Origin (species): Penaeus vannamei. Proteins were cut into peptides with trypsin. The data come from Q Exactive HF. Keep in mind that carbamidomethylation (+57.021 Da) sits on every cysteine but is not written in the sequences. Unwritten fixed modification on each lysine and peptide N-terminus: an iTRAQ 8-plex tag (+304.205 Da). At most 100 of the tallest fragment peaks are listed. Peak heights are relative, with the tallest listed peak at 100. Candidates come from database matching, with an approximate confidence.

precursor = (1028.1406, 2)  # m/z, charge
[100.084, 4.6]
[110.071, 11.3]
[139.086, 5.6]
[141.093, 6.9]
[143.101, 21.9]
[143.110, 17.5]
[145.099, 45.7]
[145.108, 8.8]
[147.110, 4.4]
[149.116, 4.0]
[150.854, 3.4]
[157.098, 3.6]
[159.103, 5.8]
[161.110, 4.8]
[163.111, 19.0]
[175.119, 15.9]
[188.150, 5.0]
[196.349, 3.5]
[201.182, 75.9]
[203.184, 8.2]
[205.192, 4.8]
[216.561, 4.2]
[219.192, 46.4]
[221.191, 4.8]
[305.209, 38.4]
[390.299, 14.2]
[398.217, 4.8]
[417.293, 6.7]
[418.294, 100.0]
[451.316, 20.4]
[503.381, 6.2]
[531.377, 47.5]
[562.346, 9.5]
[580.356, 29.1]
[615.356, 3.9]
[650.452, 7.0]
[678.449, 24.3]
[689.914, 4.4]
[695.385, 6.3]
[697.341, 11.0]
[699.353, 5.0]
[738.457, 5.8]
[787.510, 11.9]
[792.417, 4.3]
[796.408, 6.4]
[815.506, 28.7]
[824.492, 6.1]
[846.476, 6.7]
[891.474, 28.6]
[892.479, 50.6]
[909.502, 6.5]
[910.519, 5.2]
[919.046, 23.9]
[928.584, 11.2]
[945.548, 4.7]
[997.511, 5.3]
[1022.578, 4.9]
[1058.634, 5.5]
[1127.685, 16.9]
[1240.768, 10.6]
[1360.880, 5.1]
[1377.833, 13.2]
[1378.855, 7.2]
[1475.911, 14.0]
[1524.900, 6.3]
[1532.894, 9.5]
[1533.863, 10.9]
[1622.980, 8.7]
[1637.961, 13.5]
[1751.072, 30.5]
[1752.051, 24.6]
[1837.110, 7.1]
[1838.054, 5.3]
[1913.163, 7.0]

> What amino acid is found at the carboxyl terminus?
Lysine, i.e. K.

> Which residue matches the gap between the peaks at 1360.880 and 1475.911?
The gap is 115.031, which matches aspartate (D), residue mass 115.027.

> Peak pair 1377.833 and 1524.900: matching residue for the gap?
Gap 147.067: phenylalanine (F), residue mass 147.068.

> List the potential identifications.
IIFHIKDEK - 99%

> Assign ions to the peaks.
418.29 -> b1; 531.38 -> b2; 305.21 -> tag ion; 580.36 -> y2; 815.51 -> b4; 678.45 -> b3; 451.32 -> y1; 1127.69 -> y4; 390.30 -> a1; 1475.91 -> b7; 1637.96 -> y8; 1377.83 -> y6; 787.51 -> a4; 110.07 -> imm. H; 928.58 -> b5; 1240.77 -> y5; 562.35 -> y2-H2O; 650.45 -> a3; 1524.90 -> y7; 695.39 -> y3; 503.38 -> a2; 738.46 -> b7^2; 1360.88 -> b6; 398.22 -> internal-IFH

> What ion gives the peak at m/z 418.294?
At m/z 418.294 the ion is b1, which denotes the first residue (I), charge 1+.

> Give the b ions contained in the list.
b1, b2, b3, b4, b5, b6 and b7.